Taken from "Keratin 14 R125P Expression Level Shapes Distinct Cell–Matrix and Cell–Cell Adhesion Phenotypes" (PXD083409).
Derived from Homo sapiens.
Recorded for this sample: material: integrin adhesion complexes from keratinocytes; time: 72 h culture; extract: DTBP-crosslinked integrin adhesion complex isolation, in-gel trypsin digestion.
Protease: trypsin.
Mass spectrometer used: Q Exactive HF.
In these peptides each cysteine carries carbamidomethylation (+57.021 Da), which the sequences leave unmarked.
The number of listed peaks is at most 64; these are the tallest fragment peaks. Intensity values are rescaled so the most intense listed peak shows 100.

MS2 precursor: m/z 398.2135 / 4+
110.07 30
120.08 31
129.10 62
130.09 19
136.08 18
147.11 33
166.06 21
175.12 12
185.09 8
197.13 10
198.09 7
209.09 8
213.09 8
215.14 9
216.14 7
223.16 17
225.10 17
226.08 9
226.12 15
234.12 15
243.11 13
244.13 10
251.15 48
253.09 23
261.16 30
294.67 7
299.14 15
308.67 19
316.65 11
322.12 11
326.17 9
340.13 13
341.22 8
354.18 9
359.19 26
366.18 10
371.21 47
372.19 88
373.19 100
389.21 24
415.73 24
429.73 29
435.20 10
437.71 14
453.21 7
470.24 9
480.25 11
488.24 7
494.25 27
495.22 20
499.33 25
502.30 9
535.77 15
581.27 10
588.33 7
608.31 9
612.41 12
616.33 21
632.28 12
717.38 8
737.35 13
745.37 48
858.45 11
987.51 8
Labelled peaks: y1 = 147.11 | y2 = 261.16 | y3 = 389.21 | y4 = 502.30 | b2 = 251.15 | b5 = 616.33 | b5^2 = 308.67 | b6 = 745.37 | b6^2 = 373.19 | b7 = 858.45 | b7^2 = 429.73 | b8^2 = 494.25 | y1-H2O = 129.10 | y1-NH3 = 130.09 | y2-NH3 = 244.13 | y3-H2O = 371.21 | y3-NH3 = 372.19 | b9-H2O^2 = 535.77 | a2 = 223.16 | a5 = 588.33 | int(TL-H2O) = 197.13 | int(TL) = 215.14 | int(DH-CO) = 225.10 | int(QN) = 243.11 | int(DH) = 253.09 | int(HID) = 366.18 | int(IDHE) = 495.22 | immonium H = 110.07
Peptide call: LHIDHEIETLQNK (prob. 0.99)
Mods: none; Formula: C69H112N20O23; Theoretical neutral mass: 1588.8209 Da; Precursor error: +2.5 ppm; Bond coverage: 9 of 12; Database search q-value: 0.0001; Protein: Extracellular sulfatase Sulf-2 (SULF2, Q8IWU5); Position in protein: 629-641; Species: Homo sapiens; Measured neutral mass: 1588.825 Da; Order taken from the database: L1-H2, I3-H5